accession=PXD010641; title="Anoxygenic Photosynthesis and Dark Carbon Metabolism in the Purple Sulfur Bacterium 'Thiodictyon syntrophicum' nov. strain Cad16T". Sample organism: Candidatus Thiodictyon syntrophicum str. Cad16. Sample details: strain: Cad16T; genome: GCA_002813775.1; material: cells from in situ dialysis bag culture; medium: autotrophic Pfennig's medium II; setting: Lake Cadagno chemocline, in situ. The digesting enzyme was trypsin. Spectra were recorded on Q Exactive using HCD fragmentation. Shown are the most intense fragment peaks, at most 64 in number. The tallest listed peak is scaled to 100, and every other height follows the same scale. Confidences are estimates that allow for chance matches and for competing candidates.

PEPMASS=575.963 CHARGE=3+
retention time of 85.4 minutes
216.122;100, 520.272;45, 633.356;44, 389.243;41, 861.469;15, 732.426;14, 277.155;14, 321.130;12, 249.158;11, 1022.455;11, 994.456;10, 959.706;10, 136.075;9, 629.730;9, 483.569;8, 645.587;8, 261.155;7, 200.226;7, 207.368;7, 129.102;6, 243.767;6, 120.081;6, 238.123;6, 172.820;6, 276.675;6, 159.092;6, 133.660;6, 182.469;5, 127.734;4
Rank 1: LYLDTMQEVLSATNK - 90%
PTMs: none; Molecular formula: C75H124N18O26S; Calculated mass: 1724.8655 Da; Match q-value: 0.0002; Source protein: Protein HflK (THSYN_15670, A0A2K8U9L2); Precursor neutral mass: 1724.867 Da
Fragment ions:
mz,ion
129.10,y1-H2O
136.08,immonium Y
249.16,a2
261.16,y2
277.16,b2
520.27,y5
633.36,y6
732.43,y7
861.47,y8
994.46,b8